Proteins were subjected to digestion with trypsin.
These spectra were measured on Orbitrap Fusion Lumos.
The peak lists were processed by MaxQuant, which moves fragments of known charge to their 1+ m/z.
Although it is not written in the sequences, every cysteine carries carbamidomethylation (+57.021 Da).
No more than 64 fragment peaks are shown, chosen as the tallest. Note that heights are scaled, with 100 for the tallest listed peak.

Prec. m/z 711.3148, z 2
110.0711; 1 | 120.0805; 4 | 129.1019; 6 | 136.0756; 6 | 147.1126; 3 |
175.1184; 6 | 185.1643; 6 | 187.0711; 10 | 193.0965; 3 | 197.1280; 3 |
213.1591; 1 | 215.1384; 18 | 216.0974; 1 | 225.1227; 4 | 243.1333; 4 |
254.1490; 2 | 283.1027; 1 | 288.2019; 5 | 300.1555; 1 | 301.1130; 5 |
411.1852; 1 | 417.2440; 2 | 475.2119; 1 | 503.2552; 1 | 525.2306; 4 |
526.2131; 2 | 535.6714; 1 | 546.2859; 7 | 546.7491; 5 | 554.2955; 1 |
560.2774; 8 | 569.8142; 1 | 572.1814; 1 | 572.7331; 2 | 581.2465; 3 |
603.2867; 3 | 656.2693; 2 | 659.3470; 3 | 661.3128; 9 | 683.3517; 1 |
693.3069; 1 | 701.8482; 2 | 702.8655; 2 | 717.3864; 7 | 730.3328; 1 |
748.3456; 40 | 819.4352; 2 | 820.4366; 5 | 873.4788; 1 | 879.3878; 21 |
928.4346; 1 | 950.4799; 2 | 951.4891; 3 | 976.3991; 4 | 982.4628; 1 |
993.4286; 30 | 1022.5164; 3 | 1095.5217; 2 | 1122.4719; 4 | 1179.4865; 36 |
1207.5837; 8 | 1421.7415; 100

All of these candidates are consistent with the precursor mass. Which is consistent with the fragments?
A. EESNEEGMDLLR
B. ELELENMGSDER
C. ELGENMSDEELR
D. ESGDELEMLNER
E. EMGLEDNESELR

Answer: C

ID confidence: 99%
Peak annotations: 175.12 (y1); 187.07 (internal GE); 215.14 (a2); 225.12 (b2-H2O); 243.13 (b2); 283.10 (internal GEN-H2O); 288.20 (y2); 300.16 (b3); 301.11 (internal GEN); 411.19 (b4-H2O); 417.24 (y3); 525.23 (b5-H2O); 526.21 (b5-NH3); 546.29 (y4); 581.25 (y10-H2O^2); 656.27 (b6-H2O); 661.31 (y5); 730.33 (y6-H2O); 748.35 (y6); 879.39 (y7); 976.40 (y8-NH3); 993.43 (y8); 1122.47 (y9); 1179.49 (y10)